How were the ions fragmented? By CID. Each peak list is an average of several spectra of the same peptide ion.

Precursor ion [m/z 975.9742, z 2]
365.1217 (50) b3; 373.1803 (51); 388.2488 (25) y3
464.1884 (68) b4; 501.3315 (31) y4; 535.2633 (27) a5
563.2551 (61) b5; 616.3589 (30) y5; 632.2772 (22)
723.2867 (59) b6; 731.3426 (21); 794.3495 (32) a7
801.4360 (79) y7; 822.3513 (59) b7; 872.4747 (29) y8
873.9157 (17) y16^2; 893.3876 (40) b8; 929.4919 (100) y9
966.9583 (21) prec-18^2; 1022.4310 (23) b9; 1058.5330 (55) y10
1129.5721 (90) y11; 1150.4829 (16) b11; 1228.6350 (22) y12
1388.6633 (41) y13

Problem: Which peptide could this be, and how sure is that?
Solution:
1. GFC[+57.0215]VVC[+57.0215]VAEGAGQDLLQK [99%]

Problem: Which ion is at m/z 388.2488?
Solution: What appears at m/z 388.2488 is y3, namely the last 3 residues (LQK), charge 1+.